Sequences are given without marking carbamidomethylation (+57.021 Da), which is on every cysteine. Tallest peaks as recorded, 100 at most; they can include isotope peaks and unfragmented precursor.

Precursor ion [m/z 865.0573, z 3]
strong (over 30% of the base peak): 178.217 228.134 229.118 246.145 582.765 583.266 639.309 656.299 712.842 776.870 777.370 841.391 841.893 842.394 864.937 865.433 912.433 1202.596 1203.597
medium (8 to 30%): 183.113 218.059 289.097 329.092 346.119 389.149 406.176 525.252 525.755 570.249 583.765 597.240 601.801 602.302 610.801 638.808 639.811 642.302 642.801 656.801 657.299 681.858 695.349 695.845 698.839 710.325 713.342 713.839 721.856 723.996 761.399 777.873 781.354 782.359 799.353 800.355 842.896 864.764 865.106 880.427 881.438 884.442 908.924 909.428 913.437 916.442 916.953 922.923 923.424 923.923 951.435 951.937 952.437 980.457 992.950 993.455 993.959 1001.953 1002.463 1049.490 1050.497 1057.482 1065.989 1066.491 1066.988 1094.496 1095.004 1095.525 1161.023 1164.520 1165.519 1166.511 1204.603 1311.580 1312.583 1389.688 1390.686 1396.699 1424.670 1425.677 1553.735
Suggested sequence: (pyro)-QRAACTQLHDFLQEYGTQGCQV (near certain)
Calculated monoisotopic mass: 2592.1486 Da
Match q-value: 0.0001
Protein match: Uncharacterized protein (LOC723314, H9H2P7)
Residues: 1557-1578
Precursor neutral mass: 2592.150 Da
Matched peaks: 218.059 -> int GC, 228.134 -> y2-H2O, 229.118 -> y2-NH3, 246.145 -> y2, 289.097 -> int CQ, 346.119 -> int QGC, 389.149 -> y3-NH3, 406.176 -> y3, 525.252 -> b9^2+, 525.755 -> b9^2+ isotope, 570.249 -> b5, 582.765 -> b10^2+, 583.266 -> b10^2+ isotope, 583.765 -> b10^2+ 2nd isotope, 656.299 -> b11^2+, 656.801 -> b11^2+ isotope, 657.299 -> b11^2+ 2nd isotope, 712.842 -> b12^2+, 713.342 -> b12^2+ isotope, 713.839 -> b12^2+ 2nd isotope, 776.870 -> b13^2+, 777.370 -> b13^2+ isotope, 777.873 -> b13^2+ 2nd isotope, 799.353 -> b7, 800.355 -> b7 isotope, 841.391 -> b14^2+, 841.893 -> b14^2+ isotope, 842.394 -> b14^2+ 2nd isotope, 842.896 -> b14^2+ 3rd isotope, 884.442 -> a8, 912.433 -> b8, 913.437 -> b8 isotope, 922.923 -> b15^2+, 923.424 -> b15^2+ isotope, 923.923 -> b15^2+ 2nd isotope, 951.435 -> b16^2+, 951.937 -> b16^2+ isotope, 952.437 -> b16^2+ 2nd isotope, 992.950 -> b17-H2O^2+, 993.455 -> b17-NH3^2+, 993.959 -> b17-NH3^2+ isotope, 1001.953 -> b17^2+, 1002.463 -> b17^2+ isotope, 1049.490 -> b9, 1050.497 -> b9 isotope, 1065.989 -> b18^2+, 1066.491 -> b18^2+ isotope, 1066.988 -> b18^2+ 2nd isotope, 1094.496 -> b19^2+, 1095.004 -> b19^2+ isotope, 1164.520 -> b10, 1165.519 -> b10 isotope, 1311.580 -> b11, 1312.583 -> b11 isotope, 1424.670 -> b12, 1425.677 -> b12 isotope

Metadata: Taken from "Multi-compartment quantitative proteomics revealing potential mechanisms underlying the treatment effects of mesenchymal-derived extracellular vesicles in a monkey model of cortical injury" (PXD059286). Sample species: Macaca mulatta. High Select depletion of abundant plasma proteins, detergent-cocktail extraction, precipitation and on-pellet trypsin digestion (SEPOD); nano-LC on 65 cm CSH C18 column, 180 min gradient, Orbitrap Fusion Lumos DDA, 240k MS1, HCD MS2 in Orbitrap. The digest was prepared with trypsin. Tandem mass spectra were obtained on Orbitrap Fusion Lumos by means of HCD fragmentation.